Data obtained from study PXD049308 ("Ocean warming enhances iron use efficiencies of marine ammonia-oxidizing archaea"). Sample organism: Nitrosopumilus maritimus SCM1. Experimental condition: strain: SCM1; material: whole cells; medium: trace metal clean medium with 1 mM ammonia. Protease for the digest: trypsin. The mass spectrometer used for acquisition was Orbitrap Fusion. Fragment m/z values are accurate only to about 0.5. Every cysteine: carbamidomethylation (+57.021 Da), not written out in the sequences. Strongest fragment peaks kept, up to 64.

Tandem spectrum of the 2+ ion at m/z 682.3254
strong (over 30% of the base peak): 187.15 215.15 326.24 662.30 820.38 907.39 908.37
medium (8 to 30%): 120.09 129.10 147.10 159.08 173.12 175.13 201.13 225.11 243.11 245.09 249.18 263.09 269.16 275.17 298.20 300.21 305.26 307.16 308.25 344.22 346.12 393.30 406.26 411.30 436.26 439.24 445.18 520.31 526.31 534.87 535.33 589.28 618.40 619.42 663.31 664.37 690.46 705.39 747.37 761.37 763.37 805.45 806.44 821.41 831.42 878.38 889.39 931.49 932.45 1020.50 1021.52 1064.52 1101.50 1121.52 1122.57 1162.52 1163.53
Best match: ELTISGTPEECK
Confidence: secure
Molecular formula: C56H94N14O23S; Mass error: +1.9 ppm; Explained intensity: 51%; Bond coverage: 9 of 11; Organism: Nitrosopumilus maritimus
Assignments: 129.10 (y1-H2O); 147.10 (y1); 215.15 (a2); 225.11 (b2-H2O); 243.11 (b2); 307.16 (y2); 326.24 (b3-H2O); 344.22 (b3); 436.26 (y3); 439.24 (b4-H2O); 526.31 (b5-H2O); 662.30 (y5); 663.31 (y5 13C); 763.37 (y6); 820.38 (y7); 821.41 (y7 13C); 889.39 (y8-H2O); 907.39 (y8); 908.37 (y8 13C); 1020.50 (y9); 1021.52 (y9 13C); 1121.52 (y10); 1122.57 (y10 13C)